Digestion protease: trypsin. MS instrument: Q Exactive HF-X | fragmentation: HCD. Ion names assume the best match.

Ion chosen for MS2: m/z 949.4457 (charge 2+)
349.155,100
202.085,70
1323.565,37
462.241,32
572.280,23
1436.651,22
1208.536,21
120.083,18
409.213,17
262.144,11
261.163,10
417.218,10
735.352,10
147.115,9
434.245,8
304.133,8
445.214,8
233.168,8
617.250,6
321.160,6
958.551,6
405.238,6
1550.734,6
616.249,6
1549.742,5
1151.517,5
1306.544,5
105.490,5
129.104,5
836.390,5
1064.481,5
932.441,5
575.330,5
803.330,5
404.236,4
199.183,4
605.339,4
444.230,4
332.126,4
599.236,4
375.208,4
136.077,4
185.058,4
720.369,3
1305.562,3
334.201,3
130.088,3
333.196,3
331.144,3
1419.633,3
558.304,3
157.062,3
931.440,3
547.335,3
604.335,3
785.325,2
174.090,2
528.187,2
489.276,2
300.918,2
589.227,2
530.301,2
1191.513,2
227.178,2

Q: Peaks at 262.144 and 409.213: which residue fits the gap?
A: The gap amounts to 147.069; the matching residue is phenylalanine (F) at residue mass 147.068.

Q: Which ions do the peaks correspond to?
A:
147.115: y1 +K
262.144: y2 +D
409.213: y3 +F
572.280: y4 +Y
836.390: y6 +TY
1064.481: y8 +NN
1151.517: y9 +S
1208.536: y10 +G
1323.565: y11 +D
1436.651: y12 +I
1549.742: y13 +L
202.085: b2 +SN
349.155: b3 +F
462.241: b4 +L
575.330: b5 +I
129.104: y1-H2O
130.088: y1-NH3
1191.513: y10-NH3
1305.562: y11-H2O
1306.544: y11-NH3
1419.633: y12-NH3
185.058: b2-NH3
331.144: b3-H2O
332.126: b3-NH3
444.230: b4-H2O
445.214: b4-NH3
558.304: b5-NH3
174.090: a2
321.160: a3
434.245: a4
199.183: internal LI-CO
227.178: internal LI
233.168: internal FL-CO
261.163: internal FL
375.208: internal NFL
489.276: internal FLID
120.083: F immonium
136.077: Y immonium
1550.734: y13 isotope

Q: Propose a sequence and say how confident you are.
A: SNFLIDGSNNTYYFDK
Reliability: 0.99

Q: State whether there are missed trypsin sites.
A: No site was missed.

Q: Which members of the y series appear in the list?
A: y1, y2, y3, y4, y6, y8, y9, y10, y11, y12 and y13.

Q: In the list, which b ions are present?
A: b2, b3, b4 and b5.